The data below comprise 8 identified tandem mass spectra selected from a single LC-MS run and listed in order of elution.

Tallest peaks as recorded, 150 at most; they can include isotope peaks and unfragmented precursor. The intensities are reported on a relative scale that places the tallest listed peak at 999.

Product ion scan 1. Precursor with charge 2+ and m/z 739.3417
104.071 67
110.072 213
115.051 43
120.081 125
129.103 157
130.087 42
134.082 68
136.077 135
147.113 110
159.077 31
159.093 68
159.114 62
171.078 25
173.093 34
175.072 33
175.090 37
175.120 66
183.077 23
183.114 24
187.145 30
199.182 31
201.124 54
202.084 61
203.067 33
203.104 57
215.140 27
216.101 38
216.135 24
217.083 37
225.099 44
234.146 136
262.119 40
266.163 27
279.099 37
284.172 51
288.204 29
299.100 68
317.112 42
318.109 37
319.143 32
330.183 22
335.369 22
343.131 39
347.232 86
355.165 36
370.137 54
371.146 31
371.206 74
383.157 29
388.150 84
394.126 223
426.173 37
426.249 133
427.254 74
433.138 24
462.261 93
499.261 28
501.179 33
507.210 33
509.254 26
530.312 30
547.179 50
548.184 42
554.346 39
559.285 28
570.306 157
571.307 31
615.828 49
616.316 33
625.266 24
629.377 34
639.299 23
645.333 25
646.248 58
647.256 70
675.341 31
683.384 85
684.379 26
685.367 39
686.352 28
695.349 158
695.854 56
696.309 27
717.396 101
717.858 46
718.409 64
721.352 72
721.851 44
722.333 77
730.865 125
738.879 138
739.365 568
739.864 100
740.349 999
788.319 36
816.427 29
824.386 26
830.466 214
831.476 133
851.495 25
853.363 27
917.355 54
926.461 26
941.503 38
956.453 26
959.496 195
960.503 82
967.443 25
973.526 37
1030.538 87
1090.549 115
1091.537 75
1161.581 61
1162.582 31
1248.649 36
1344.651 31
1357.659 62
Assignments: 147.113 = y1 +K; 284.172 = y2 +H; 371.206 = y3 +S; 499.261 = y4 +Q; 570.306 = y5 +A; 683.384 = y6 +I; 830.466 = y7 +F; 959.496 = y8 +E; 1090.549 = y9 +M; 1161.581 = y10 +A; 115.051 = b2 +GG; 202.084 = b3 +S; 317.112 = b4 +D; 388.150 = b5 +A; 129.103 = y1-H2O; 130.087 = y1-NH3; 266.163 = y2-H2O; 941.503 = y8-H2O; 299.100 = b4-H2O; 370.137 = b5-H2O; 501.179 = b6-H2O; 110.072 = imm. H; 120.081 = imm. F; 571.307 = y5 iso1; 831.476 = y7 iso1; 960.503 = y8 iso1; 1162.582 = y10 iso1
Match: GGSDAMEFIAQSHK - 99%
Chemical formula: C62H96N18O22S | Cleavages seen: 12 of 13 | From protein: Mitochondrial intermediate peptidase (OCT1, P35999) | Observed mass: 1476.669 Da | Residues the ladder does not order: none

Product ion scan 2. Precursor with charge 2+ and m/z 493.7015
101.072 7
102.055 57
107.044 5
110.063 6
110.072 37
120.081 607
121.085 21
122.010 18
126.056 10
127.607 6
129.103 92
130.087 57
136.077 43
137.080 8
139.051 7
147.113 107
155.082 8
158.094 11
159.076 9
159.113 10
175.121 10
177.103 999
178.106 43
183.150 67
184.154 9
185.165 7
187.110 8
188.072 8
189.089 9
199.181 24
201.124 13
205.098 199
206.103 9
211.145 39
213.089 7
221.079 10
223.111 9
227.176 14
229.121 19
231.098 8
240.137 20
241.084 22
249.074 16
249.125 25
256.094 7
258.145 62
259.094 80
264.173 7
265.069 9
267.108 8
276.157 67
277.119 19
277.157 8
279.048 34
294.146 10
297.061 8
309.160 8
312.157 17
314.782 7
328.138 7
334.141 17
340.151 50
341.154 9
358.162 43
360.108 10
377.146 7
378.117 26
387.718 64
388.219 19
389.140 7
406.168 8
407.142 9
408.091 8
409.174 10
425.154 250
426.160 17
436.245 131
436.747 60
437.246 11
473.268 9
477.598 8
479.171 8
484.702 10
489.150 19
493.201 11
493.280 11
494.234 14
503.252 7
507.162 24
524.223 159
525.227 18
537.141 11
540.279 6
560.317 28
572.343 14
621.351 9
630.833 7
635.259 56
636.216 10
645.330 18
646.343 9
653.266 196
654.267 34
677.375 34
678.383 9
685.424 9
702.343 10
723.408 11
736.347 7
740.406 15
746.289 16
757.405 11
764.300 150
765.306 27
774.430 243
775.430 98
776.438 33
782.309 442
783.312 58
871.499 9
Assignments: 147.113 = y1 +K; 276.157 = y2 +E; 425.154 = y3 +C[Methylthio]; 524.223 = y4 +V; 653.266 = y5 +E; 782.309 = y6 +E; 205.098 = b2 +GF; 334.141 = b3 +E; 129.103 = y1-H2O; 130.087 = y1-NH3; 258.145 = y2-H2O; 407.142 = y3-H2O; 635.259 = y5-H2O; 764.300 = y6-H2O; 177.103 = a2; 484.702 = prec-H2O^2; 201.124 = int EV-CO; 221.079 = int VC[Methylthio]-CO; 229.121 = int EV; 231.098 = int EE-CO; 241.084 = int EE-H2O; 249.074 = int VC[Methylthio]; 249.125 = int FE-CO; 259.094 = int EE; 277.119 = int FE; 279.048 = int C[Methylthio]E; 340.151 = int EEV-H2O; 358.162 = int EEV; 360.108 = int EVC[Methylthio]-H2O; 378.117 = int EVC[Methylthio]; 507.162 = int EEVC[Methylthio]; 102.055 = imm. E; 120.081 = imm. F; 121.085 = imm. F iso1; 178.106 = a2 iso1; 206.103 = b2 iso1; 341.154 = int EEV-H2O iso1; 426.160 = y3 iso1; 525.227 = y4 iso1; 654.267 = y5 iso1; 765.306 = y6-H2O iso1; 783.312 = y6 iso1
Match: GFEEVC[Methylthio]EK - 99%
Chemical formula: C41H63N9O15S2 | Cleavages seen: 6 of 7 | From protein: Elongation factor G, mitochondrial (MEF1, P25039) | Observed mass: 985.388 Da | Residues the ladder does not order: G1-F2

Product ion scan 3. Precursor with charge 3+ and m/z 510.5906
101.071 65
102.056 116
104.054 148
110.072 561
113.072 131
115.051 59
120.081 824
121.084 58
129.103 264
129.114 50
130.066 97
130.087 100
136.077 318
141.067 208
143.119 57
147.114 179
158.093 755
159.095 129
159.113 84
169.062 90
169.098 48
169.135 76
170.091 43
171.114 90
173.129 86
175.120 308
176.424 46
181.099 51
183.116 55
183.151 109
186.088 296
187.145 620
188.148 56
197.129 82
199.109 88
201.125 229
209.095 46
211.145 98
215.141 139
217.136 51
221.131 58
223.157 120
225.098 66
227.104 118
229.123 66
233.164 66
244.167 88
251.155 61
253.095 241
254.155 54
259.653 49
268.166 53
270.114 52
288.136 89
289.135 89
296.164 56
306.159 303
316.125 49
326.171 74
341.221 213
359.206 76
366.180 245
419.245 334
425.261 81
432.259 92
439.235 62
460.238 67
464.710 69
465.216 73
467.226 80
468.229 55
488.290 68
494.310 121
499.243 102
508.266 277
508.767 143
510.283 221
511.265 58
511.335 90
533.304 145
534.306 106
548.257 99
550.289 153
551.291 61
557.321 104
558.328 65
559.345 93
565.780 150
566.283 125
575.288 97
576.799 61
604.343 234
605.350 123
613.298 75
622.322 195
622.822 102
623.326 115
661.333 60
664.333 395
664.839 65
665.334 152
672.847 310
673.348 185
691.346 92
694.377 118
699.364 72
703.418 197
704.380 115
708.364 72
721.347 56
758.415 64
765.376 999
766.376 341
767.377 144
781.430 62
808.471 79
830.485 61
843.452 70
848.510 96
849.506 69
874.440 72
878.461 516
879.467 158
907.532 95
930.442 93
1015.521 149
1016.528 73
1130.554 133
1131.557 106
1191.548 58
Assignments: 175.120 = y1 +R; 306.159 = y2 +M; 419.245 = y3 +I; 550.289 = y4 +M; 664.333 = y5 +N; 765.376 = y6 +T; 878.461 = y7 +I; 1015.521 = y8 +H; 508.266 = y8^2; 1130.554 = y9 +D; 565.780 = y9^2; 622.322 = y10^2 +L; 672.847 = y11^2 +T; 708.364 = y12^2 +A; 186.088 = b2 +NA; 289.135 = y2-NH3; 699.364 = y12-H2O^2; 169.062 = b2-NH3; 270.114 = b3-NH3; 158.093 = a2; 187.145 = int TL-CO; 197.129 = int TL-H2O; 215.141 = int TL; 225.098 = int DH-CO; 253.095 = int DH; 366.180 = int LDH; 467.226 = int TLDH; 104.054 = imm. M; 110.072 = imm. H; 129.114 = imm. R; 159.095 = a2 iso1; 188.148 = int TL-CO iso1; 508.767 = y8^2 iso1; 551.291 = y4 iso1; 566.283 = y9^2 iso1; 622.822 = y10^2 iso1; 623.326 = y10^2 iso2; 665.334 = y5 iso1; 673.348 = y11^2 iso1; 766.376 = y6 iso1; 767.377 = y6 iso2; 879.467 = y7 iso1; 1016.528 = y8 iso1; 1131.557 = y9 iso1
Match: NATLDHITNMIMR - 99%
Chemical formula: C63H108N20O20S2 | Cleavages seen: 12 of 12 | From protein: Small ribosomal subunit protein uS7m (RSM7, P47150) | Observed mass: 1528.750 Da | Residues the ladder does not order: none

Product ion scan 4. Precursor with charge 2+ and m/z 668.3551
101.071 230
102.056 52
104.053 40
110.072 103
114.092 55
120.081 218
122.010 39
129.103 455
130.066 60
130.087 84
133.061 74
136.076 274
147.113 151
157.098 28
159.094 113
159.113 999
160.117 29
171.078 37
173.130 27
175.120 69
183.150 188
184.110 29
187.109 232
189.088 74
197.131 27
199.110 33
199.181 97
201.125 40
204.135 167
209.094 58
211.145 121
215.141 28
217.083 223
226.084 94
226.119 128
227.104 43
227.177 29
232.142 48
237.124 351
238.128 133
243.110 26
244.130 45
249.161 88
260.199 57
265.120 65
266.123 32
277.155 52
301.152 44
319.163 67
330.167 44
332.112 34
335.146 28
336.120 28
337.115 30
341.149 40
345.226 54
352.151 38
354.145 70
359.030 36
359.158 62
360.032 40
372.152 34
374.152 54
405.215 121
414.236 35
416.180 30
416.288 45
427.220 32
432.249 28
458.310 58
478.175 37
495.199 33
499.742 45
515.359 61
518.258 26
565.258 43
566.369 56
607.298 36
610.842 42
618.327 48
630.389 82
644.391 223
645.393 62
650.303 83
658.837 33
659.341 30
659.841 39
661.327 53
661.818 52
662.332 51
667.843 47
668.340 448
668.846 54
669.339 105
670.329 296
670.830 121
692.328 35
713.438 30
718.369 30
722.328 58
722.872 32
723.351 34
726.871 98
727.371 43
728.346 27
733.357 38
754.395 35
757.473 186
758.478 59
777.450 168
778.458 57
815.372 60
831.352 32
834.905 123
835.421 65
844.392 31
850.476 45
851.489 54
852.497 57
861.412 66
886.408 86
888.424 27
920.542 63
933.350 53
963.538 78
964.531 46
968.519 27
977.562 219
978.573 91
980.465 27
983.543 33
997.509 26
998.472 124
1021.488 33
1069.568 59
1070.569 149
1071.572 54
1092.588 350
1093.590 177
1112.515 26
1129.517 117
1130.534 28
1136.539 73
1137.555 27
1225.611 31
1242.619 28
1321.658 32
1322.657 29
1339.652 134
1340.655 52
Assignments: 175.120 = y1 +R; 232.142 = y2 +G; 345.226 = y3 +L; 458.310 = y4 +I; 644.391 = y5 +W; 757.473 = y6 +I; 920.542 = y7 +Y; 977.562 = y8 +G; 1092.588 = y9 +D; 610.842 = y10^2 +K; 244.130 = b2 +DK; 359.158 = b3 +D; 416.180 = b4 +G; 692.328 = b6 +YI; 226.119 = b2-H2O; 227.104 = b2-NH3; 341.149 = b3-H2O; 659.841 = prec-NH3^2; 301.152 = int KDG; 336.120 = int DGY; 136.076 = imm. Y; 159.094 = imm. W; 645.393 = y5 iso1; 758.478 = y6 iso1; 978.573 = y8 iso1; 1093.590 = y9 iso1
Match: DKDGYIWILGR - 99%
Chemical formula: C62H94N16O17 | Cleavages seen: 10 of 10 | From protein: Acetyl-coenzyme A synthetase 1 (ACS1, Q01574) | Observed mass: 1334.696 Da | Residues the ladder does not order: none

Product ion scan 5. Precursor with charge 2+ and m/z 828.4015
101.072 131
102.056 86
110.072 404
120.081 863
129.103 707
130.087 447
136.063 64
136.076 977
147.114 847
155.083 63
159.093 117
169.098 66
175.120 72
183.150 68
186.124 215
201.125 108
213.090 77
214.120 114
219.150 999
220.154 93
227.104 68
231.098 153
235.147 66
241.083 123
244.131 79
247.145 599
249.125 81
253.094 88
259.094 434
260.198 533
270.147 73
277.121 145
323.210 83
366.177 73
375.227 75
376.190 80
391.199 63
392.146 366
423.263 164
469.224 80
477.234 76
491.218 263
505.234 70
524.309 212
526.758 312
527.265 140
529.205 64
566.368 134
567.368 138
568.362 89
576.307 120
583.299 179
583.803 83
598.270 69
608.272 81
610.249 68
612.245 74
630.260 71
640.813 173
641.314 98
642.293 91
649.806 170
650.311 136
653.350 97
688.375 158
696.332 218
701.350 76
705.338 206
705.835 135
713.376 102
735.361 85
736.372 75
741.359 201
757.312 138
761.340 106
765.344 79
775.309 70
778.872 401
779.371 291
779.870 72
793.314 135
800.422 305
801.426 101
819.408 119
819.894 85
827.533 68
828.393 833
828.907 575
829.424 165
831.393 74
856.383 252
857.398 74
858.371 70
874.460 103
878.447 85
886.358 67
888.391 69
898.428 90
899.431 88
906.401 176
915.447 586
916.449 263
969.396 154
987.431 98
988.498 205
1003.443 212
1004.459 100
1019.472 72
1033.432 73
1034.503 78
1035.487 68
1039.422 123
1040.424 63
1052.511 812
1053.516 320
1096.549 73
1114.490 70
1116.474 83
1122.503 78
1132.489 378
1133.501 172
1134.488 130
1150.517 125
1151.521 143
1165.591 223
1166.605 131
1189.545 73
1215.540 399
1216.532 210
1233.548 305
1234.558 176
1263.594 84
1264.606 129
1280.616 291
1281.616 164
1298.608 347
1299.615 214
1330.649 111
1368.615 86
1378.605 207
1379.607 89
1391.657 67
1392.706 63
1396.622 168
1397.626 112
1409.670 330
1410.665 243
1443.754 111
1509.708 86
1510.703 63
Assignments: 147.114 = y1 +K; 260.198 = y2 +L; 423.263 = y3 +Y; 524.309 = y4 +T; 653.350 = y5 +E; 800.422 = y6 +F; 915.447 = y7 +D; 1052.511 = y8 +H; 526.758 = y8^2; 1165.591 = y9 +L; 583.299 = y9^2; 1280.616 = y10 +D; 640.813 = y10^2; 1409.670 = y11 +E; 705.338 = y11^2; 778.872 = y12^2 +F; 247.145 = b2 +VF; 376.190 = b3 +E; 491.218 = b4 +D; 741.359 = b6 +LH; 856.383 = b7 +D; 1003.443 = b8 +F; 1132.489 = b9 +E; 1233.548 = b10 +T; 1396.622 = b11 +Y; 1509.708 = b12 +L; 129.103 = y1-H2O; 130.087 = y1-NH3; 898.428 = y7-NH3; 1034.503 = y8-H2O; 1035.487 = y8-NH3; 1263.594 = y10-NH3; 1391.657 = y11-H2O; 696.332 = y11-H2O^2; 1114.490 = b9-H2O; 1215.540 = b10-H2O; 608.272 = b10-H2O^2; 1378.605 = b11-H2O; 219.150 = a2; 828.393 = a7; 1368.615 = a11; 819.408 = prec-H2O^2; 819.894 = prec-NH3^2; 213.090 = int ET-H2O; 231.098 = int ET; 249.125 = int FE-CO; 253.094 = int HD; 277.121 = int FE; 366.177 = int DLH; 392.146 = int FED; 505.234 = int FEDL; 529.205 = int HDFE; 102.056 = imm. E; 110.072 = imm. H; 120.081 = imm. F; 136.076 = imm. Y; 220.154 = a2 iso1; 527.265 = y8^2 iso1; 583.803 = y9^2 iso1; 641.314 = y10^2 iso1; 705.835 = y11^2 iso1; 779.371 = y12^2 iso1; 779.870 = y12^2 iso2; 801.426 = y6 iso1; 899.431 = y7-NH3 iso1; 916.449 = y7 iso1; 1053.516 = y8 iso1; 1133.501 = b9 iso1; 1234.558 = b10 iso1; 1264.606 = y10-NH3 iso1; 1281.616 = y10 iso1; 1379.607 = b11-H2O iso1; 1397.626 = b11 iso1; 1410.665 = y11 iso1; 1510.703 = b12 iso1
Match: VFEDLHDFETYLK - 99%
Chemical formula: C78H110N16O24 | Cleavages seen: 12 of 12 | From protein: Respiratory growth induced protein 2 (RGI2, P40188) | Observed mass: 1654.788 Da | Residues the ladder does not order: none
Likely co-fragmented peptide: NVLDNLNWSVVNNR, charge 2, m/z 828.93; its peaks: 175.120 = y1; 214.120 = b2; 688.375 = y6; 874.460 = y7; 988.498 = y8; 1330.649 = y11

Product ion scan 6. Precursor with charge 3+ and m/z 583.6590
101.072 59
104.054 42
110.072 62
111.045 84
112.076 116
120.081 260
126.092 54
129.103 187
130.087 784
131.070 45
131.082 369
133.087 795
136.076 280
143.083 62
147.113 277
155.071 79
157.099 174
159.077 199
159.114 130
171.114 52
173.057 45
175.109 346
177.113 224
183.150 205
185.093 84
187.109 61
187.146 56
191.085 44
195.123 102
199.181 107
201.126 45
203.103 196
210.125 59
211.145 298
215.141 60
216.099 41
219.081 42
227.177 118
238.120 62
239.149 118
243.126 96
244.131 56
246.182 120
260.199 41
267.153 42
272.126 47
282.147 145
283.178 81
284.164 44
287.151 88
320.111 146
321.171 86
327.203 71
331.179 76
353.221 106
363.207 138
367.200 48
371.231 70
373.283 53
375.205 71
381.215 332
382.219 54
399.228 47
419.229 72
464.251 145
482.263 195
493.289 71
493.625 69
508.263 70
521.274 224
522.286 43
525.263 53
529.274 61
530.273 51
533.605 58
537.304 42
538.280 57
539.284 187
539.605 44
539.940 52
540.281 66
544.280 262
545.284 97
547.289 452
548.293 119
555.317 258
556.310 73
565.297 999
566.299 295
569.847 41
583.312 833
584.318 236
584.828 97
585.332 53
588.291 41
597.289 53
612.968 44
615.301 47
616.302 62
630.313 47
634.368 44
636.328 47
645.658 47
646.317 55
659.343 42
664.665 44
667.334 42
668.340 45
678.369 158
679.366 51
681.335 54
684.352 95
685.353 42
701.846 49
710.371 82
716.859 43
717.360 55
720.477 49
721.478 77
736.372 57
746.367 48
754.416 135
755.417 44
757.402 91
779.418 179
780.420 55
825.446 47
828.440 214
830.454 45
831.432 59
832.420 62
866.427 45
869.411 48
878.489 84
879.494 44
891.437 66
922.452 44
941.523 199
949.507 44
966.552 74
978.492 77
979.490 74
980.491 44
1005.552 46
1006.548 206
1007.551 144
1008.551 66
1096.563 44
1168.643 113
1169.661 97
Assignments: 147.113 = y1 +K; 260.199 = y2 +I; 373.283 = y3 +I; 187.146 = y3^2; 1168.643 = y10; 634.368 = y11^2 +V; 493.289 = y13^3 +PL; 173.057 = b2 +DG; 272.126 = b3 +V; 482.263 = b5 +PL; 522.286 = b10^2; 129.103 = y1-H2O; 130.087 = y1-NH3; 464.251 = b5-H2O; 104.054 = imm. M; 110.072 = imm. H; 493.625 = y13^3 iso1
Match: DGVPLVPDHLMTTIIK - 90%
Chemical formula: C79H133N19O23S | Cleavages seen: 8 of 15 | From protein: tRNA pseudouridine(31) synthase (PUS6, P53294) | Observed mass: 1747.955 Da | Residues the ladder does not order: D1-G2, P4-L5, P7-L10, M11-T13

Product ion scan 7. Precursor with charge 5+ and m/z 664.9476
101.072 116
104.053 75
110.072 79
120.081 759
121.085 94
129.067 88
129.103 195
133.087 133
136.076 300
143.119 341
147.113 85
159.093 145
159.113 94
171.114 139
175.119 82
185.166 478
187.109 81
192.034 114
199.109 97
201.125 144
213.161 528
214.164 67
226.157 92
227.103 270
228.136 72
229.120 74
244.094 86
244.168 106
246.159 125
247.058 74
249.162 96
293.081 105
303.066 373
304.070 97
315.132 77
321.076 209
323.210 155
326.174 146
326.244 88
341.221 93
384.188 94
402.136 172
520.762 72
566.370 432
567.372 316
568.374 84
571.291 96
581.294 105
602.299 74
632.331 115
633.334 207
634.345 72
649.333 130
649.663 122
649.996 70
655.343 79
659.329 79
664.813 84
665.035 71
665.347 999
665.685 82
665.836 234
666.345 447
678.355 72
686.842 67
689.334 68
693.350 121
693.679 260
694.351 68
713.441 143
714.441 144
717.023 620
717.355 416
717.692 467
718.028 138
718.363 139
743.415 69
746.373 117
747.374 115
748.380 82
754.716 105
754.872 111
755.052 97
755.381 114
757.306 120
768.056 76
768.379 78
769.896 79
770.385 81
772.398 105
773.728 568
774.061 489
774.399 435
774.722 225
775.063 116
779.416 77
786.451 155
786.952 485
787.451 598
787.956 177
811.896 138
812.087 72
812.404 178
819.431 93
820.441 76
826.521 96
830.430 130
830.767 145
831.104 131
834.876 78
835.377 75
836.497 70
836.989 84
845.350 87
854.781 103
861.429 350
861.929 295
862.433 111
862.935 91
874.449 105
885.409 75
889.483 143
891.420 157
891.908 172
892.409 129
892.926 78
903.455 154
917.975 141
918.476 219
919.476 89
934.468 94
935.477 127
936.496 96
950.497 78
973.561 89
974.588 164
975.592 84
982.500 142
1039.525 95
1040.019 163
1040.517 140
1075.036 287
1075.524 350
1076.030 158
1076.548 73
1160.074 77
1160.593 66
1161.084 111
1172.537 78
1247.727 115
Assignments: 175.119 = y1 +R; 246.159 = y2 +A; 632.331 = y5 +KEE; 903.455 = y8 +GVD; 520.762 = y9^2 +H; 571.291 = y10^2 +T; 754.872 = y13^2 +HMV; 811.896 = y14^2 +N; 861.429 = y15^2 +V; 917.975 = y16^2 +I; 1039.525 = y18^2 +DQ; 693.350 = y18^3; 1075.036 = y19^2 +A; 717.023 = y19^3; 754.716 = y20^3 +I; 1160.074 = y21^2 +G; 773.728 = y21^3; 830.430 = y23^3 +GL; 213.161 = b2 +VL; 326.244 = b3 +I; 889.483 = b10; 746.373 = y13-NH3^2; 743.415 = b8-H2O; 185.166 = a2; 228.136 = int GLG; 315.132 = int ADQ; 341.221 = int QIV; 101.072 = imm. Q; 104.053 = imm. M; 110.072 = imm. H; 136.076 = imm. Y; 214.164 = b2 iso1; 693.679 = y18^3 iso1; 717.355 = y19^3 iso1; 717.692 = y19^3 iso2; 718.028 = y19^3 iso3; 755.052 = y20^3 iso1; 755.381 = y20^3 iso2; 774.061 = y21^3 iso1; 774.399 = y21^3 iso2; 812.404 = y14^2 iso1; 830.767 = y23^3 iso1; 831.104 = y23^3 iso2; 861.929 = y15^2 iso1; 862.433 = y15^2 iso2; 862.935 = y15^2 iso3; 918.476 = y16^2 iso1; 1040.019 = y18^2 iso1; 1040.517 = y18^2 iso2
Match: VLIYGAGSAGLGIADQIVNHMVTHGVDKEEAR - 99%
Chemical formula: C144H234N42O46S | Cleavages seen: 18 of 31 | From protein: NAD-dependent malic enzyme, mitochondrial (MAE1, P36013) | Observed mass: 3319.702 Da | Residues the ladder does not order: V1-L2, Y4-A9, D15-Q16, H20-V22, G25-D27, K28-E30

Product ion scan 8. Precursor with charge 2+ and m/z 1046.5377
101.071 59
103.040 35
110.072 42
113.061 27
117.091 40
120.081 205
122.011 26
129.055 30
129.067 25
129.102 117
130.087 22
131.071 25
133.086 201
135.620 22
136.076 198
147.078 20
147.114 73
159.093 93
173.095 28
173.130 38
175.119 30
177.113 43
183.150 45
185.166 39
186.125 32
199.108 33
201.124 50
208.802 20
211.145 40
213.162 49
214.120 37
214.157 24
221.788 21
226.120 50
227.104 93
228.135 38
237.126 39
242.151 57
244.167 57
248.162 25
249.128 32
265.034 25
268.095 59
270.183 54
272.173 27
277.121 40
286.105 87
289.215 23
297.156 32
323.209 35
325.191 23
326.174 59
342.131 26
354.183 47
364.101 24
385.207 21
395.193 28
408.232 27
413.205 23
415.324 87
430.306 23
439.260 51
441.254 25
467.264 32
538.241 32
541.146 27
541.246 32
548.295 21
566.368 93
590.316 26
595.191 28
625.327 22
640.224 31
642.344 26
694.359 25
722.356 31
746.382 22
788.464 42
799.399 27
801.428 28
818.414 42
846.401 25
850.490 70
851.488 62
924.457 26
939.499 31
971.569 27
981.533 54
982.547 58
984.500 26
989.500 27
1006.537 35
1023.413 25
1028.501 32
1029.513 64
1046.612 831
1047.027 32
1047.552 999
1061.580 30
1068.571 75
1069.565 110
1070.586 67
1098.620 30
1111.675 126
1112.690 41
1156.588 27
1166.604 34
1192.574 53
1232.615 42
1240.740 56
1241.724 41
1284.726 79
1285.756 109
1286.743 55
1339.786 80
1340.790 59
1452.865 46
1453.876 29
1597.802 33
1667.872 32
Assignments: 147.114 = y1 +K; 248.162 = y2 +T; 788.464 = y7; 1111.675 = y10 +PLL; 1240.740 = y11 +E; 1339.786 = y12 +V; 1452.865 = y13 +I; 277.121 = b2 +EF; 541.146 = b4 +C[Methylthio]D; 640.224 = b5 +V; 129.102 = y1-H2O; 130.087 = y1-NH3; 249.128 = a2; 101.071 = imm. Q; 120.081 = imm. F; 1340.790 = y12 iso1; 1453.876 = y13 iso1
Match: EFC[Methylthio]DVIVEPLLDILQATK - 98%
Chemical formula: C94H154N20O29S2 | Cleavages seen: 9 of 17 | From protein: Protein adenylyltransferase SelO, mitochondrial (FMP40, Q08968) | Observed mass: 2091.061 Da | Residues the ladder does not order: E1-F2, C3-D4, P9-L11, D12-A16

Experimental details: Species sampled: Saccharomyces cerevisiae. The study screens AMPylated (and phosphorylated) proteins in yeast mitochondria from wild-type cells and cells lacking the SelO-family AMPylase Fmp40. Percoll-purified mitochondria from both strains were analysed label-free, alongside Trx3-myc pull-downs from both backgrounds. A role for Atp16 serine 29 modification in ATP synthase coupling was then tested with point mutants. The protease here was trypsin.